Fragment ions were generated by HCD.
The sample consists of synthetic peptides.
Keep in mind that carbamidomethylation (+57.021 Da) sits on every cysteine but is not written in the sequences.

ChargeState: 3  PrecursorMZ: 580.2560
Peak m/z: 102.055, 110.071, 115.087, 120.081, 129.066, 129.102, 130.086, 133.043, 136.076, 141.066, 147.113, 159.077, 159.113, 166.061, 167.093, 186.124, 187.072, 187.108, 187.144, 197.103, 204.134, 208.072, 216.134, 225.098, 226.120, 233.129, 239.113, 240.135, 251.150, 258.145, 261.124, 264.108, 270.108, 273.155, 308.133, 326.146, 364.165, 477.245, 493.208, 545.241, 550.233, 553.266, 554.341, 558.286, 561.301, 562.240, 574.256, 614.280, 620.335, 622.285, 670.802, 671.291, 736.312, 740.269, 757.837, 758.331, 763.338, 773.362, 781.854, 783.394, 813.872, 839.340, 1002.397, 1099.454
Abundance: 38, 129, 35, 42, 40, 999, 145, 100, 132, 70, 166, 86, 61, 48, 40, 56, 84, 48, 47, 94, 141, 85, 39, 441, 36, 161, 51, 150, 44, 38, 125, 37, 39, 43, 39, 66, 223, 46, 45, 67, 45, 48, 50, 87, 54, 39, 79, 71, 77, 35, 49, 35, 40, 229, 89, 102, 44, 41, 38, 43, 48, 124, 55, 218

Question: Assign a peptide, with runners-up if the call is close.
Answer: SHTGEKPYVCSECGK
Certainty: 0.99

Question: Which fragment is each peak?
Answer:
* 102.055 = imm(E)
* 110.071 = imm(H)
* 129.102 = y(1)-H2O
* 130.086 = y(1)-NH3
* 133.043 = imm(C(cam))
* 136.076 = imm(Y)
* 141.066 = internal TG-H2O
* 147.113 = y(1)
* 159.077 = internal TG
* 186.124 = y(2)-H2O
* 187.072 = internal GE
* 187.108 = y(2)-NH3
* 197.103 = a(2)
* 204.134 = y(2)
* 225.098 = b(2)
* 233.129 = internal PY-CO
* 239.113 = internal HT
* 240.135 = internal EK-H2O
* 258.145 = internal EK
* 261.124 = internal PY
* 308.133 = b(3)-H2O
* 326.146 = b(3)
* 364.165 = y(3)
* 493.208 = y(4)
* 550.233 = y(9)^2
* 574.256 = prec-H2O^3
* 614.280 = y(10)^2
* 740.269 = y(6)
* 757.837 = y(13)^2
* 839.340 = y(7)
* 1002.397 = y(8)
* 1099.454 = y(9)

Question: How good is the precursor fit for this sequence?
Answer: The m/z should be 580.2556 in theory, so the error is +0.6 ppm.

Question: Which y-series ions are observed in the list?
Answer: y1, y2, y3, y4, y6, y7, y8, y9, y10 and y13.

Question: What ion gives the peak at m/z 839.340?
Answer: The peak at m/z 839.340 is y(7): the last 7 residues (VCSECGK), charge 1+.

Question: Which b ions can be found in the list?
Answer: b2 and b3.